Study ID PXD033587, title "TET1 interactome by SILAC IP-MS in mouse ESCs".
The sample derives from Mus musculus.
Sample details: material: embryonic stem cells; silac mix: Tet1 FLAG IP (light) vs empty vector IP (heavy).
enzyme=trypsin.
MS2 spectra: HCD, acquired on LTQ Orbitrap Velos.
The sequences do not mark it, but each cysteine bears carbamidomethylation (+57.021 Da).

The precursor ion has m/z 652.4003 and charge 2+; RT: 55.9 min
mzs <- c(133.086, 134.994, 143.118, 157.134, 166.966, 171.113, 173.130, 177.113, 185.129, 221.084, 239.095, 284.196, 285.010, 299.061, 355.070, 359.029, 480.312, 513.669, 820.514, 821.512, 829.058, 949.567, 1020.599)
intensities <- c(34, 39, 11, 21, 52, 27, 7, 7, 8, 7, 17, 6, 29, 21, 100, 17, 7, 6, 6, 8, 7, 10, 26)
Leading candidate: VAIAENLLDVIK[Label:13C(6)] [high]
Elemental formula: C53[13C]6H104N14O18 | Precursor mass error: +0.5 ppm | Explained intensity: 20% | Cleavages seen: 5 of 11 | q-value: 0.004 | From protein: Protein ELYS (Ahctf1, Q8CJF7) | Species: Mus musculus | Observed mass: 1302.786 Da | Residues the ladder does not order: V1-A2, N6-L8, D9-K12
Peak labels: b2 = 171.113 | y9 = 1020.599 | a2 = 143.118 | y8 = 949.567 | y4 = 480.312 | y7 = 820.514 | b3 = 284.196